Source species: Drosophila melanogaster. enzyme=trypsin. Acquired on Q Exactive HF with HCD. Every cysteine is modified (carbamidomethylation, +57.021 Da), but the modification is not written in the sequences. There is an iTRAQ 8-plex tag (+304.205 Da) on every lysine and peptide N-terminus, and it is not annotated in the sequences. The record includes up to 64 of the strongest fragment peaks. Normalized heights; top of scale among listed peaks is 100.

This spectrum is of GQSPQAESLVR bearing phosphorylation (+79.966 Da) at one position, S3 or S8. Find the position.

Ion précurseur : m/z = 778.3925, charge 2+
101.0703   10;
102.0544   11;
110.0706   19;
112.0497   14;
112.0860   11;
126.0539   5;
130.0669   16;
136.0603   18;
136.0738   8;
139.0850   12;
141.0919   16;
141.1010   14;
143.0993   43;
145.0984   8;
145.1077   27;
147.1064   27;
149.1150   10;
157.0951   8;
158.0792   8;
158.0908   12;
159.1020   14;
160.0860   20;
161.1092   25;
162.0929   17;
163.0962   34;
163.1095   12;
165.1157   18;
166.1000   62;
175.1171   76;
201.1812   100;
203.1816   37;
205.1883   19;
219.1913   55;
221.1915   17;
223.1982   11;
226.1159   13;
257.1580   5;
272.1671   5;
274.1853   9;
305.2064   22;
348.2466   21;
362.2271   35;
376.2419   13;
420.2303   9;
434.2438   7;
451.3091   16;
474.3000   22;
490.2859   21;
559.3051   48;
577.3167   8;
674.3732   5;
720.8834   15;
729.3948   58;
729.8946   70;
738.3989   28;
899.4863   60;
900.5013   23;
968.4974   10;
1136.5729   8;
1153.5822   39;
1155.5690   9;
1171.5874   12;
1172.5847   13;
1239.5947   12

S3 fits y4 at 474.3000 and y8 at 899.4863; the alternative, S8, fails to. With the modification at S3, the peptide reads GQS(ph)PQAESLVR.

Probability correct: 0.99
Peak assignments:
- 175.1171: y1
- 274.1853: y2
- 474.3000: y4
- 674.3732: y6
- 899.4863: y8
- 362.2271: b1
- 490.2859: b2
- 158.0908: y1-NH3
- 257.1580: y2-NH3
- 968.4974: y9-H3PO4
- 559.3051: b3-H3PO4
- 729.3948: p-H3PO4++
- 101.0703: imm Q
- 102.0544: imm E
- 112.0860: imm R-NH3
- 729.8946: p-H3PO4++ isotope